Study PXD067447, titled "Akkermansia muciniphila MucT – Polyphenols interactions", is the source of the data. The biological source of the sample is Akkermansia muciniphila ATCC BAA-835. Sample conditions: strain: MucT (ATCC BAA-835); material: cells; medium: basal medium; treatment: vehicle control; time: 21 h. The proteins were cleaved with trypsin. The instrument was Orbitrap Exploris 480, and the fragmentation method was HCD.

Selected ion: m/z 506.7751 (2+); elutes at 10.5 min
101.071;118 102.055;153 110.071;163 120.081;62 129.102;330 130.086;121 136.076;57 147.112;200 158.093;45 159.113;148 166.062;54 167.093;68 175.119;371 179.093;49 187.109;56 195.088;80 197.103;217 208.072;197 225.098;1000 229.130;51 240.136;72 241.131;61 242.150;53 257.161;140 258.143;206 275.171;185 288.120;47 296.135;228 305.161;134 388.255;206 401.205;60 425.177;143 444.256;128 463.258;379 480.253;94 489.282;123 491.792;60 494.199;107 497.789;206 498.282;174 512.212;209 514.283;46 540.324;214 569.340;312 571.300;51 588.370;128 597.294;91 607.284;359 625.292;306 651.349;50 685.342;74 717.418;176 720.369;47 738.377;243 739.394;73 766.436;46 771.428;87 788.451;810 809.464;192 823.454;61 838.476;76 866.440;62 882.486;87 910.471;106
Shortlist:
* SHAESILQK 0.99
Modified residues: none
Chemical formula: C43H73N13O15
Theoretical neutral mass: 1011.5349 Da
Error: +0.7 ppm
Backbone bonds with an ion: 8 of 8
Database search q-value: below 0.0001
Protein match: Serine--tRNA ligase (serS, B2UPP6)
Peaks accounted for:
ion	m/z
y(1)	147.112
y(2)	275.171
y(3)	388.255
y(5)	588.370
y(6)	717.418
y(7)	788.451
y(8)++	463.258
b(2)	225.098
b(3)	296.135
b(4)	425.177
b(5)	512.212
b(6)	625.292
b(7)	738.377
b(8)	866.440
y(1)-H2O	129.102
y(1)-NH3	130.086
y(2)-H2O	257.161
y(2)-NH3	258.143
y(7)-NH3	771.428
b(5)-H2O	494.199
b(6)-H2O	607.284
b(7)-H2O	720.369
a(2)	197.103
a(6)	597.294
internal-LQ	242.150
internal-AES	288.120
internal-AESI	401.205
immonium Q	101.071
immonium E	102.055
immonium H	110.071